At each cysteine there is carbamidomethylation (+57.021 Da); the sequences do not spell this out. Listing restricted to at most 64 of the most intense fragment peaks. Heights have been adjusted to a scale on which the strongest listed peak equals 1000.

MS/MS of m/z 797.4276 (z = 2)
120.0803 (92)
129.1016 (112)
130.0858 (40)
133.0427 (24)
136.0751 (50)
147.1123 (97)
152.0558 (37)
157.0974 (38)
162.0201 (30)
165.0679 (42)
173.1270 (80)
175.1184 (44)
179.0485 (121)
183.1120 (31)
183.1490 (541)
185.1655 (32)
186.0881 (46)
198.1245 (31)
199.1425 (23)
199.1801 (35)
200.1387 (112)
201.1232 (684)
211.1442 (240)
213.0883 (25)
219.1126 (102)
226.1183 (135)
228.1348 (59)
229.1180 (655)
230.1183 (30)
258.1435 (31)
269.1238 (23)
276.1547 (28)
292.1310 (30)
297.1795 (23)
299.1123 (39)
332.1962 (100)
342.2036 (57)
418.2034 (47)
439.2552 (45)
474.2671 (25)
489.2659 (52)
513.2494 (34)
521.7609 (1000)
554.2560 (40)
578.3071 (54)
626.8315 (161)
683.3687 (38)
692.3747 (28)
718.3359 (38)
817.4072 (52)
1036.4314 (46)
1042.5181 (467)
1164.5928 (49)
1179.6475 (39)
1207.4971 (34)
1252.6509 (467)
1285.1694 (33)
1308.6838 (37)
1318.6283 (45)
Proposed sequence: DIIPLPQVNDNVEK
How sure: 0.99
Could also be: -
Chemical formula: C70H116N18O24; Error: -0.2 ppm; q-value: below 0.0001; Protein match: Uncharacterized protein (TRIADDRAFT_54884, B3RT95); Protein positions: 242-255; Neutral mass: 1592.841 Da; Stretches of unproven order: D1-I2, P6-Q7, N9-D10, N11-V12
Assigned peaks:
m/z 129.1016: y1-H2O
m/z 130.0858: y1-NH3
m/z 147.1123: y1
m/z 183.1490: internal IP-CO
m/z 198.1245: internal PQ-CO
m/z 200.1387: internal QV-CO
m/z 201.1232: a2
m/z 211.1442: internal IP
m/z 226.1183: internal PQ
m/z 228.1348: internal QV
m/z 229.1180: b2
m/z 258.1435: y2-H2O
m/z 276.1547: y2
m/z 342.2036: b3
m/z 439.2552: b4
m/z 489.2659: y4
m/z 513.2494: y9-NH3++
m/z 521.7609: y9++
m/z 554.2560: internal PQVND
m/z 578.3071: y10++
m/z 626.8315: y11++
m/z 683.3687: y12++
m/z 718.3359: y6
m/z 817.4072: y7
m/z 1042.5181: y9
m/z 1252.6509: y11

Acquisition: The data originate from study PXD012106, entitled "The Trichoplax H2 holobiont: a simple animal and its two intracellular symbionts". Species: Trichoplax sp. H2. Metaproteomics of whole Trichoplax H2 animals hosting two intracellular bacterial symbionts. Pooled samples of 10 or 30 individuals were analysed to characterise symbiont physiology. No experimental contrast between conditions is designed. The peptides come from proteins digested with trypsin. Precursors were fragmented using HCD; instrument: Q Exactive.